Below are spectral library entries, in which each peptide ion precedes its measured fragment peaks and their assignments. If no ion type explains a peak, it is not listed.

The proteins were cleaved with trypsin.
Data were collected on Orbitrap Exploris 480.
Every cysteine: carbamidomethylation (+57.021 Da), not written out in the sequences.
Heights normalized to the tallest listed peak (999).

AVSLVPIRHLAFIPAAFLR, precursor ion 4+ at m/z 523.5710
<pre>
120.081/242 imm F
141.102/42 PA-CO internal
143.118/276 a2
169.097/34 PA internal
171.113/113 b2
173.129/84 SL-CO internal
175.119/63 y1
201.124/139 SL internal
240.135/54 b3-H2O
258.146/27 b3
271.177/20 y2-NH3
288.204/27 y2
300.192/26 VSL internal
353.219/62 b4-H2O
371.230/57 b4
387.203/19 PAAF internal
435.271/81 y3
470.297/24 b5
487.302/20 b9^2+
506.308/222 y4
577.345/255 y5
657.372/27 y6-NH3
674.398/999 y6
688.425/213 PIRHLA internal
709.437/20 b13^2+
787.491/35 y7
934.558/65 y8
973.596/47 b9
1005.588/33 y9
1058.681/36 a10
1086.680/94 b10
1157.719/228 b11
1304.788/154 b12
1621.968/551 y14
1721.029/132 y15
</pre>
Reliability: very high, 99%

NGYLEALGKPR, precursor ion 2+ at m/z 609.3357
<pre>
136.075/404 imm Y
144.077/39 a2
172.072/172 b2
175.119/41 y1
243.134/30 LE internal
249.160/31 YL-CO internal
255.146/17 y2-NH3
272.172/118 y2
277.155/19 YL internal
307.140/35 a3
314.171/29 LEA internal
317.125/28 b3-H2O
318.108/43 b3-NH3
334.176/15 GYL internal
335.135/415 b3
400.266/37 y3
431.192/18 b4-NH3
448.219/38 b4
457.288/305 y4
549.265/14 a5
560.235/23 b5-NH3
570.371/254 y5
577.260/16 b5
631.270/27 b6-NH3
641.409/524 y6
648.295/21 b6
752.440/94 y7-H2O
770.451/863 y7
866.515/25 y8-NH3
883.535/999 y8
1046.598/200 y9
1103.620/126 y10
1217.661/271 p
</pre>
Reliability: very high, 99%